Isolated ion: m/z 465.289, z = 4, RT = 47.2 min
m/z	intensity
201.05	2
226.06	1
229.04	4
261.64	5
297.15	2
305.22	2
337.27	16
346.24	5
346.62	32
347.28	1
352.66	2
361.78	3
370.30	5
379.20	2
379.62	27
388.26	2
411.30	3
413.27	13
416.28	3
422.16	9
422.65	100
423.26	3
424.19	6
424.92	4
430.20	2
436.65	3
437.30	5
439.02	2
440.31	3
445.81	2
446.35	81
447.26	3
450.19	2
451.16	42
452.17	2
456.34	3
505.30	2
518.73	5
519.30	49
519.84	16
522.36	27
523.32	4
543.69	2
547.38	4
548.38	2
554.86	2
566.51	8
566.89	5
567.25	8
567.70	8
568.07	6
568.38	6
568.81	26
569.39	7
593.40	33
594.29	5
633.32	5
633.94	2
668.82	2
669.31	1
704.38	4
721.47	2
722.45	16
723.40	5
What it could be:
- [TMTpro]-K[TMTpro]YHVEAAK[TMTpro] (99%)
Modified residues: a TMTpro tag on the N-terminus, a TMTpro tag on K1 and a TMTpro tag on K8
Elemental formula: C67[13C]21H143N15[15N]6O21
Calculated monoisotopic mass: 1857.1294 Da
Explained intensity: 64%
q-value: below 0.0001
Neutral mass: 1857.127 Da
Fragment annotation:
361.78	y4(2+)
379.62	b4(3+)
411.30	y5(2+)
422.65	b5(3+)
446.35	b6(3+)
451.16	y1
452.17	y1+i
519.30	b3(2+)
522.36	y2
523.32	y2+i
568.81	b4(2+)
593.40	y3
594.29	y3+i
722.45	y4
723.40	y4+i

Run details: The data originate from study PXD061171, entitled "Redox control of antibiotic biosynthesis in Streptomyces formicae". Origin (species): Streptomyces formicae. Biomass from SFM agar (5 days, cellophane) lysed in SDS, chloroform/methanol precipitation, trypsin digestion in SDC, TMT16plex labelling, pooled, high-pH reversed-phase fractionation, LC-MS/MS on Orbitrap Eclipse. Sample details: material: whole-cell biomass; medium: SFM agar; time: 5 days growth. Peptides were generated by digestion with trypsin. The spectra come from Orbitrap Eclipse, and fragmentation was by CID. Fragments were measured at unit resolution, so match them within 0.5 m/z.